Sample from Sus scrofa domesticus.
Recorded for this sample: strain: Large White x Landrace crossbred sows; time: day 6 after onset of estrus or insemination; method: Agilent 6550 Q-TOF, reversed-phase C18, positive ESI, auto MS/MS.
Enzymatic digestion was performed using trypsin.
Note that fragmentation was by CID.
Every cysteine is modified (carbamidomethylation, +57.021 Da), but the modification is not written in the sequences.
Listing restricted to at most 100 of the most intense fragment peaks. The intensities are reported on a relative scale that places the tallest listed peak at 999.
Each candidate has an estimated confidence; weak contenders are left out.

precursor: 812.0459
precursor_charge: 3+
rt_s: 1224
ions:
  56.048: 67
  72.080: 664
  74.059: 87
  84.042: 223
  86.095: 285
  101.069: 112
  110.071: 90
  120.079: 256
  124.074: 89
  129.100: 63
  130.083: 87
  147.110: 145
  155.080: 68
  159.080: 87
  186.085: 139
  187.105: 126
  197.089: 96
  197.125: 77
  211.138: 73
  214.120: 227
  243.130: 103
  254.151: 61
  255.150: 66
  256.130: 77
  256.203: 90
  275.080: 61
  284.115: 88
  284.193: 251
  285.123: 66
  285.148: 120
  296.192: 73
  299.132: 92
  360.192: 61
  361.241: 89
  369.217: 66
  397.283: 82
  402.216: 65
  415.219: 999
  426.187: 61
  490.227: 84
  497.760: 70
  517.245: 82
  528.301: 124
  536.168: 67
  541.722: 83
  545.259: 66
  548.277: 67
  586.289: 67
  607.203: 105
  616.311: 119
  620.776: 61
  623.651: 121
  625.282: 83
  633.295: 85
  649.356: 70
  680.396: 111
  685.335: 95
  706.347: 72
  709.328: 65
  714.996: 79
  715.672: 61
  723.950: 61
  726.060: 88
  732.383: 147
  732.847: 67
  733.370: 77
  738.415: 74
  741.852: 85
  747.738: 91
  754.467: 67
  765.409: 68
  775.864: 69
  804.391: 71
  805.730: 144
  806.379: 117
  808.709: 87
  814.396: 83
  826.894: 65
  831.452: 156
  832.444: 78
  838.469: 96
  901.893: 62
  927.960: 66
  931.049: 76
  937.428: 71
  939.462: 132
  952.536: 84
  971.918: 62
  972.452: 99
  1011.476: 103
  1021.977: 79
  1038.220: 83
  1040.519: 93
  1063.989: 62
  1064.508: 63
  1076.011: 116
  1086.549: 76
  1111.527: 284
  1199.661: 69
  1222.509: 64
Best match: VNAEGSVDDVFSQVCTHLDTLK
Chance of being right: 0.60
Precursor neutral mass: 2433.116 Da
Peak annotations: 147.110 y1 | 74.059 y1++ | 361.241 y3 | 1086.549 y9 | 214.120 b2 | 285.148 b3 | 129.100 y1-H2O | 130.083 y1-NH3 | 197.089 b2-NH3 | 806.379 precursor-NH3+++ | 72.080 imm V | 84.042 imm E-H2O | 86.095 imm L/I | 101.069 imm Q | 110.071 imm H | 120.079 imm F